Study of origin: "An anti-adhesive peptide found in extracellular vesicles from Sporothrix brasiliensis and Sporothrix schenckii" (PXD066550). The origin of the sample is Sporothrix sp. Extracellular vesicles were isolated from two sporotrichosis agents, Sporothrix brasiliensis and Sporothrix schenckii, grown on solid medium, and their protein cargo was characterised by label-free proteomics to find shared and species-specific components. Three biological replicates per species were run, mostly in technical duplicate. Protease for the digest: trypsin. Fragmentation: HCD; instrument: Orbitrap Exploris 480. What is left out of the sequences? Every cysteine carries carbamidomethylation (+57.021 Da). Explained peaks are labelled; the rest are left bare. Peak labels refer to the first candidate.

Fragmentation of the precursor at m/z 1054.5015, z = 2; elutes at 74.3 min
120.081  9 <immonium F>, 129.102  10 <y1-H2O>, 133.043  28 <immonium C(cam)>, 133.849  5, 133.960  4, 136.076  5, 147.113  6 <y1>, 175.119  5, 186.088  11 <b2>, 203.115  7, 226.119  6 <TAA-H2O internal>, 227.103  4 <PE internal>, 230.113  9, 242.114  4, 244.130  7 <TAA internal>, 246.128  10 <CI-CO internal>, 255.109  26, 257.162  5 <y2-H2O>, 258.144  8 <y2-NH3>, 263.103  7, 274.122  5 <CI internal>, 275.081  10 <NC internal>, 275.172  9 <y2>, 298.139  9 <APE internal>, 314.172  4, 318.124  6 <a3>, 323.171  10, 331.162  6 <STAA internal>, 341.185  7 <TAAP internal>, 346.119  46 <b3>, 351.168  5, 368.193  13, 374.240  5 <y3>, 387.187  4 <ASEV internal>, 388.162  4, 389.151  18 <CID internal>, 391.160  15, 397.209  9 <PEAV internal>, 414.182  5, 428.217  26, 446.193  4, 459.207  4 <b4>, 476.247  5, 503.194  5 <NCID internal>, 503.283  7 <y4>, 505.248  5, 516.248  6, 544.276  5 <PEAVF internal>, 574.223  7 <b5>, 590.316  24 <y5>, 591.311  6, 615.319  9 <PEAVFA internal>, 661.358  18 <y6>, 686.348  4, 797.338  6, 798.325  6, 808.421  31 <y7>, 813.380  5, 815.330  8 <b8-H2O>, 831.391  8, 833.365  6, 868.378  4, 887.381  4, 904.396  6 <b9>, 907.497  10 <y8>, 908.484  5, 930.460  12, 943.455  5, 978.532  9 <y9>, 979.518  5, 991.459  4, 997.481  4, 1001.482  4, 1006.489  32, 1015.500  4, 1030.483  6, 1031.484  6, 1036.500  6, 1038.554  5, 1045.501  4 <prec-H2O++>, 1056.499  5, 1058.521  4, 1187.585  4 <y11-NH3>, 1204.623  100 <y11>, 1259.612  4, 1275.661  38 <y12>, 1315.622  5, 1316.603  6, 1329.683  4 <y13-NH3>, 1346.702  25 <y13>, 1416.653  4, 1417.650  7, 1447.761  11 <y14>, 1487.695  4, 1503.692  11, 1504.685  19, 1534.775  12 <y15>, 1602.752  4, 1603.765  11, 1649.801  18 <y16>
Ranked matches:
1. ANCIDSTAAPEAVFASEVQK, probability 99%
Modifications: only the fixed ones
Calculated monoisotopic mass: 2106.9892 Da
Bond coverage: 17 of 19
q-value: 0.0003
Measured neutral mass: 2106.988 Da